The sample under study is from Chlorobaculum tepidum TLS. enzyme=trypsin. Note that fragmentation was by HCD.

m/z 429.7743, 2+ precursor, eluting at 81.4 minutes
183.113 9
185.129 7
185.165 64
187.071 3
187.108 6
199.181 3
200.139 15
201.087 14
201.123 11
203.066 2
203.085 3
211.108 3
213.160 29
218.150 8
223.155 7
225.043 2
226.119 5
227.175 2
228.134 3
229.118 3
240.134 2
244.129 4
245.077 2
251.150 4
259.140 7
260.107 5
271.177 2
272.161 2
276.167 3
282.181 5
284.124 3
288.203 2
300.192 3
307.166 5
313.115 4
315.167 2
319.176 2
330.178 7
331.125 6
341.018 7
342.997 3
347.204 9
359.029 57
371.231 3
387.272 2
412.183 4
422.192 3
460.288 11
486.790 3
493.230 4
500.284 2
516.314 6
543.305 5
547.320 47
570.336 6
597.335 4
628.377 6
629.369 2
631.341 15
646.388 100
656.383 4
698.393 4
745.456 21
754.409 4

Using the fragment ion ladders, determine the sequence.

Precursor (2+) at m/z 429.7743: neutral mass 857.534 Da.

y ladder as read from the C-terminus, with water plus a proton (19.018) as the base:
y2 276.167: +257.149 = a gap that may be E + K, or R + T (this step gives no order)
y3 347.204: +71.037 = A
y4 460.288: +113.084 = L/I
y5 547.320: +87.032 = S
y6 646.388: +99.068 = V
y7 745.456: +99.068 = V
From the final y ion to the full peptide (MH+): 113.09 = L/I

These steps get as far as LVVSLA{257.149}, leaving the gaps open. Read L as L or I.

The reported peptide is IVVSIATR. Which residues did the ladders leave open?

257.149 = TR (calculated 257.149)
Its calculated mass is 857.533 Da, and the precursor gives 857.534.

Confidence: 99%
What each peak is: 646.388 y6+ | 185.165 a2+ | 547.320 y5+ | 213.160 b2+ | 745.456 y7+ | 201.123 internal SI | 460.288 y4+ | 347.204 y3+ | 183.113 internal SI-H2O | 259.140 y2-NH3+ | 330.178 y3-NH3+ | 185.129 internal IA | 628.377 y6-H2O+ | 187.108 internal VS | 282.181 internal VSI-H2O | 300.192 internal VSI | 276.167 y2+ | 371.231 internal VSIA | 272.161 internal SIA | 629.369 y6-NH3+